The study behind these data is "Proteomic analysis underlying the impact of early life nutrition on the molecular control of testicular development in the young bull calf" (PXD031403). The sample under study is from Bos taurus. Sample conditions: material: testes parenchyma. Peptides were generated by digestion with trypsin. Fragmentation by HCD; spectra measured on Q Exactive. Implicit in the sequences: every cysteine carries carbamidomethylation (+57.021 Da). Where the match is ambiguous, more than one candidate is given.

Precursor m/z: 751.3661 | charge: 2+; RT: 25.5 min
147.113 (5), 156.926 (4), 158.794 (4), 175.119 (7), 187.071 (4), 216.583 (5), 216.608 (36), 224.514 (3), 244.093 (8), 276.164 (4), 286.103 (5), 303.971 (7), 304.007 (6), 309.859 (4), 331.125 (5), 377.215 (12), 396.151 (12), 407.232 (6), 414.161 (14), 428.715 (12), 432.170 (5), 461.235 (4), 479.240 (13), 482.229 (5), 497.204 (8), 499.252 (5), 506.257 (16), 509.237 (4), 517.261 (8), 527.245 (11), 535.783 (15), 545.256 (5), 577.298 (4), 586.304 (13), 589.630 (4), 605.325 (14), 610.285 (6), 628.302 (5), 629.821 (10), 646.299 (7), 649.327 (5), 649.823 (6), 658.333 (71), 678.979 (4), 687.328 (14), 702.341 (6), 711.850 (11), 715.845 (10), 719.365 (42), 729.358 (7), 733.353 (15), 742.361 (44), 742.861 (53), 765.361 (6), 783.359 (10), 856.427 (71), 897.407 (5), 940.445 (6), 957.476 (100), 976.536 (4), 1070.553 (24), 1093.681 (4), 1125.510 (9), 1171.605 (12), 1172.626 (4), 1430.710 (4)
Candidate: ADGSTITHNVETTR
Certainty: 75%
Next best: none
Neutral mass: 1500.718 Da
Peak labels: y8+ = 957.476, y12++ = 658.333, y7+ = 856.427, p-NH3++ = 742.861, p-H2O++ = 742.361, y6+ = 719.365, y9+ = 1070.553, y4+ = 506.257, y9++ = 535.783, y5+ = 605.325, b5-H2O+ = 414.161, y8++ = 479.240, y10++ = 586.304, y3+ = 377.215, y10+ = 1171.605, y7++ = 428.715, b6-H2O+ = 527.245, y11++ = 629.821, y13++ = 715.845, b8+ = 783.359, b11+ = 1125.510, b3+ = 244.093, a6+ = 517.261, y1+ = 175.119, b7+ = 646.299, b8-H2O+ = 765.361, y8-NH3+ = 940.445, y6-NH3+ = 702.341, y12-NH3++ = 649.823, b7-H2O+ = 628.302, b5+ = 432.170, b4+ = 331.125, b6+ = 545.256, y12-H2O++ = 649.327, b9+ = 897.407, b2+ = 187.071, y2+ = 276.164, y10-H2O++ = 577.298